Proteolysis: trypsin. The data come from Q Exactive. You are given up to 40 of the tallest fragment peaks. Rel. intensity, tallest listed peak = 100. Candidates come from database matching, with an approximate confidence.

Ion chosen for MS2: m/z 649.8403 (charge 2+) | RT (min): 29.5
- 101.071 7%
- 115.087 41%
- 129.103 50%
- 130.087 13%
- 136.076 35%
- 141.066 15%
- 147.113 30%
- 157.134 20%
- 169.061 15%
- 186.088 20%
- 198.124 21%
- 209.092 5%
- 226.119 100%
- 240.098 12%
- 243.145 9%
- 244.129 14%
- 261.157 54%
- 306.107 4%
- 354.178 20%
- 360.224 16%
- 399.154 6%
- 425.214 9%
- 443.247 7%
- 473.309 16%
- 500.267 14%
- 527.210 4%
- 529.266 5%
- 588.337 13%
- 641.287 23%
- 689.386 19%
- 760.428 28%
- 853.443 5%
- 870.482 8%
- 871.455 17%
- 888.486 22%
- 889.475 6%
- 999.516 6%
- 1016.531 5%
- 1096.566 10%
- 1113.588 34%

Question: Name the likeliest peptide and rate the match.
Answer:
  ANPQQATDLVNK, probability 99%

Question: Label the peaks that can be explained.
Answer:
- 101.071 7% imm. Q
- 115.087 41% none
- 129.103 50% y1-H2O
- 130.087 13% y1-NH3
- 136.076 35% none
- 141.066 15% none
- 147.113 30% y1
- 157.134 20% none
- 169.061 15% b2-NH3
- 186.088 20% b2
- 198.124 21% PQ-CO internal
- 209.092 5% none
- 226.119 100% PQ internal
- 240.098 12% none
- 243.145 9% y2-H2O
- 244.129 14% y2-NH3
- 261.157 54% y2
- 306.107 4% none
- 354.178 20% PQQ internal
- 360.224 16% y3
- 399.154 6% none
- 425.214 9% PQQA internal
- 443.247 7% none
- 473.309 16% y4
- 500.267 14% y9-NH3(2+)
- 527.210 4% none
- 529.266 5% none
- 588.337 13% y5
- 641.287 23% PQQATD internal
- 689.386 19% y6
- 760.428 28% y7
- 853.443 5% none
- 870.482 8% y8-H2O
- 871.455 17% y8-NH3
- 888.486 22% y8
- 889.475 6% none
- 999.516 6% y9-NH3
- 1016.531 5% y9
- 1096.566 10% y10-NH3
- 1113.588 34% y10

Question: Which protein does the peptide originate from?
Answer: Aspartyl/glutamyl-tRNA(Asn/Gln) amidotransferase subunit B (gatB, A0A0B7GYJ2, Treponema phagedenis), residues 478 to 489.